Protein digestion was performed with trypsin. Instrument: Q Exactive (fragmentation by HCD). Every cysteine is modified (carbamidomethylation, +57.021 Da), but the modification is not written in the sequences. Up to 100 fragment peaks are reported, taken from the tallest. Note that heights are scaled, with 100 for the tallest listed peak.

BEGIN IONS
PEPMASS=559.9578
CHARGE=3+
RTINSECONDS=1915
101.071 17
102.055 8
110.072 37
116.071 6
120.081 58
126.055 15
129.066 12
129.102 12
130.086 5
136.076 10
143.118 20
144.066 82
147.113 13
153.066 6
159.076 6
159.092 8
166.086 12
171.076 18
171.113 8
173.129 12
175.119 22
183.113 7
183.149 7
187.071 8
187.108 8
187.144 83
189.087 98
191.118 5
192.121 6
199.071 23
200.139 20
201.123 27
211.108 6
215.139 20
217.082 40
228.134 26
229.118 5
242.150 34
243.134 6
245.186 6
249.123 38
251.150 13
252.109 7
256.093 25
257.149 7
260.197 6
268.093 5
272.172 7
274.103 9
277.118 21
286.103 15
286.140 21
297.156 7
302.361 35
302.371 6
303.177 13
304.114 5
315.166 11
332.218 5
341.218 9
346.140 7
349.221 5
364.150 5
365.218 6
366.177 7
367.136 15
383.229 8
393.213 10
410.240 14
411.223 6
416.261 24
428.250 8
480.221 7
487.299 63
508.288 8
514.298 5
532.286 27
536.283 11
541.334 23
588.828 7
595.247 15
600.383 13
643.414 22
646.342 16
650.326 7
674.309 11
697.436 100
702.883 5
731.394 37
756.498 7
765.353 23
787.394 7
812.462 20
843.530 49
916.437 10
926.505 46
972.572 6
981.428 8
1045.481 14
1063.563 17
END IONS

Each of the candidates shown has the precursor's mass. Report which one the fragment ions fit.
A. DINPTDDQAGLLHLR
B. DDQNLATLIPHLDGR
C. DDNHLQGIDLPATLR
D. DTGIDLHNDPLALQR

D

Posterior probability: 0.99
Fragment ions:
mz,ion
697.44,y6
189.09,a2
487.30,y4
926.51,y8
217.08,b2
110.07,imm(H)
731.39,y13^2+
532.29,y9^2+
256.09,b3-H2O
416.26,y3
199.07,b2-H2O
175.12,y1
286.14,int. GID
812.46,y7
1063.56,y9
101.07,imm(Q)
646.34,y11^2+
367.14,int. HND
303.18,y2
600.38,y5
274.10,b3
981.43,b9
366.18,int. DLH
588.83,y10^2+
480.22,int. DLHN
702.88,y12^2+
349.22,y6^2+